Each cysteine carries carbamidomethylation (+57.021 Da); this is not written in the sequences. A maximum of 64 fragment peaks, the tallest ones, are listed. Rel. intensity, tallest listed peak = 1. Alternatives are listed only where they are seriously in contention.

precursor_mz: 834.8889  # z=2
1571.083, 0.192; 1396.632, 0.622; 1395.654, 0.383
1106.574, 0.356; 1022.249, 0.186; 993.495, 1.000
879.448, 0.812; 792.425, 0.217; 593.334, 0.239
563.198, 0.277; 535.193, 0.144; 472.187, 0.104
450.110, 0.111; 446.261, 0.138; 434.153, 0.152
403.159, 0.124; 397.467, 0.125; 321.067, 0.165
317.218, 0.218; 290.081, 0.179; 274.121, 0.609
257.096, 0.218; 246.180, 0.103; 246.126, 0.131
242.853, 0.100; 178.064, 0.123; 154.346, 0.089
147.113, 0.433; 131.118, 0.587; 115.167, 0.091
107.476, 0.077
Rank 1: LCCELNSAQFEAVK
ID confidence: 0.99
Theoretical neutral mass: 1667.7647 Da; Mass error: -0.9 ppm; Matched intensity: 66%; Bond coverage: 11 of 13; From protein: Dynein heavy chain at 16F (Dhc16F, Q9VWZ3); Residues: 1901-1914; Taxon: Drosophila melanogaster; Measured neutral mass: 1667.763 Da
Explained peaks: 993.495: y9, 879.448: y8, 274.121: b2, 147.113: y1, 1395.654: y12, 1106.574: y10, 563.198: b4, 593.334: y5, 317.218: y3, 792.425: y7, 290.081: CE internal, 321.067: CC internal, 434.153: b3, 446.261: y4, 246.126: a2, 450.110: CCE internal, 246.180: y2

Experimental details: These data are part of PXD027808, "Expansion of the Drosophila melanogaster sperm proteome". The origin of the sample is Drosophila melanogaster. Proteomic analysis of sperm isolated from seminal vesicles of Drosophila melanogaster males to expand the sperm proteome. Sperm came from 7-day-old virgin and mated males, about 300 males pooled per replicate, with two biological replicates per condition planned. The sample: strain: w1118; material: sperm from seminal vesicles; time: 7 days old; medium: cornmeal medium. For digestion, trypsin was used. Instrument used: Q Exactive.